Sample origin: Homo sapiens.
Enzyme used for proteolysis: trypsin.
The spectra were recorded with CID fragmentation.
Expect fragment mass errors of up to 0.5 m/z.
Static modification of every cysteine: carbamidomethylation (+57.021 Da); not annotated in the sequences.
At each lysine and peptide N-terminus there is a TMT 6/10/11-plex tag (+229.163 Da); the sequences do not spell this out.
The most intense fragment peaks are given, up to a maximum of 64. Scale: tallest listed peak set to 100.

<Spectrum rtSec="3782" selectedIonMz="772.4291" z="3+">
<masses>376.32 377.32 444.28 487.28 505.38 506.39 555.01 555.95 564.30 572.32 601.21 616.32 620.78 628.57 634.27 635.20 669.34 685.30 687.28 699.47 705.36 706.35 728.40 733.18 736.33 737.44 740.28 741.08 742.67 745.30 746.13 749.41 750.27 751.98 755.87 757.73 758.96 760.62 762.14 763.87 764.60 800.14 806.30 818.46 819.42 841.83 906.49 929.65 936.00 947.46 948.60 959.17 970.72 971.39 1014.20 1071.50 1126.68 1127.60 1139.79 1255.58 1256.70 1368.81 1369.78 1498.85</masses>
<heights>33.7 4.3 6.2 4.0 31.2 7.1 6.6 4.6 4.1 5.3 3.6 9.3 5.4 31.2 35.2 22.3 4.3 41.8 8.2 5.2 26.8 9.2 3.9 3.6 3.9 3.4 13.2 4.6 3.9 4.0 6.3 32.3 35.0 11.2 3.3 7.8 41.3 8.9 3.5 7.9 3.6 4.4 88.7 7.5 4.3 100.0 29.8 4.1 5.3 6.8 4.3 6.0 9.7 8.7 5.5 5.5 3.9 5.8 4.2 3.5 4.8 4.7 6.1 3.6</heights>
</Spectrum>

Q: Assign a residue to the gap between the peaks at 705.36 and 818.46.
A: The two peaks differ by 113.10; this matches leucine or isoleucine (L/I), residue mass 113.08.

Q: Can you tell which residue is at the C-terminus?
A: Lysine, K.

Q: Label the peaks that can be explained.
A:
y1	376.32
y2	505.38
y3	634.27
y4	705.36
y5	818.46
y6	947.46
b2	444.28
b4	669.34
b8	1126.68
b9	1255.58
b9++	628.57
b10	1368.81
b10++	685.30
b11++	749.41
b12++	806.30
b13++	841.83
b15++	970.72
y2-H2O	487.28
y3-H2O	616.32
y4-H2O	687.28
b11-H2O++	740.28
y1 isotope	377.32
y2 isotope	506.39
y4 isotope	706.35
y5 isotope	819.42
y6 isotope	948.60

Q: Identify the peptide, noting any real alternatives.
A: TLPQQESLEIELAEEK
Posterior probability: 99%

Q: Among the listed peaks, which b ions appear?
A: b2, b4, b8, b9, b10, b11, b12, b13 and b15.

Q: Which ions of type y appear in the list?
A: y1, y2, y3, y4, y5 and y6.

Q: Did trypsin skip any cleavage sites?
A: None were missed.